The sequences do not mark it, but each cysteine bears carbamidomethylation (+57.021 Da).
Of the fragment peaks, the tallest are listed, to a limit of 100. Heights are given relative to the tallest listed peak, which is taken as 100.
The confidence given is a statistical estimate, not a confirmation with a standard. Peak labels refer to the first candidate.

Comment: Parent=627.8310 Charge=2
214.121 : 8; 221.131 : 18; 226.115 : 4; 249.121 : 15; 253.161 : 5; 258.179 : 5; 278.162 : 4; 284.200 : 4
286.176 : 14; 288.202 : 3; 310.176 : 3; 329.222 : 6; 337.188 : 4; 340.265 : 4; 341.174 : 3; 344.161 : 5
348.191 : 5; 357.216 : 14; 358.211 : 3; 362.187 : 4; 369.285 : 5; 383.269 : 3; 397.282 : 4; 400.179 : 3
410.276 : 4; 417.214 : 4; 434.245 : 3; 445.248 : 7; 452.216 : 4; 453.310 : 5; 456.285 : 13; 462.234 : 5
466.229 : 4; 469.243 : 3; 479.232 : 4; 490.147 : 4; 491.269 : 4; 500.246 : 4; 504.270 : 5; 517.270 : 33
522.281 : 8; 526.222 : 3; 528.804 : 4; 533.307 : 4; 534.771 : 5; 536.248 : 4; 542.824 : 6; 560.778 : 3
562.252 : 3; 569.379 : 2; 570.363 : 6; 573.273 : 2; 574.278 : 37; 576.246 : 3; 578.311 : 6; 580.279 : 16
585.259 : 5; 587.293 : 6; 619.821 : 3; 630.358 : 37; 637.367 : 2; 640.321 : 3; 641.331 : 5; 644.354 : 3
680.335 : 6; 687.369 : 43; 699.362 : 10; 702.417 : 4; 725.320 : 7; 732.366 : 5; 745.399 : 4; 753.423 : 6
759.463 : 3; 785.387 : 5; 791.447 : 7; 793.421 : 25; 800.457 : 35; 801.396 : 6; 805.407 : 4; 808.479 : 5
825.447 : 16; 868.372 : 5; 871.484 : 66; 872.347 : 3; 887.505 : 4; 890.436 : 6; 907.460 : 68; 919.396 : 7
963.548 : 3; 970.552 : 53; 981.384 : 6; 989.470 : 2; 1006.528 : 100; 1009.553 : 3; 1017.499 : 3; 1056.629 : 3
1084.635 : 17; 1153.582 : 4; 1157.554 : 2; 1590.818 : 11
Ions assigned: y2 = 288.202 | y4 = 517.270 | y5 = 630.358 | y6 = 793.421 | y7 = 907.460 | y8 = 1006.528 | y9 = 1153.582 | b2 = 249.121 | b3 = 348.191 | b4 = 462.234 | y4-NH3 = 500.246 | y7-NH3 = 890.436 | a2 = 221.131
Candidate: TFVNYINDIR
ID confidence: 0.99
Mods: none; Formula: C57H87N15O17; Calculated mass: 1253.6404 Da; Error: +5.6 ppm; Share of listed intensity explained: 33%; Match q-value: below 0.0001; Measured neutral mass: 1253.647 Da; Order not fixed by the main ion series: N7-D8, I9-R10

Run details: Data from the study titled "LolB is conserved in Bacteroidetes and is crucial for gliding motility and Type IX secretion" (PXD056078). The analysed material came from Flavobacterium johnsoniae. enzyme=trypsin. Which instrument? timsTOF Pro.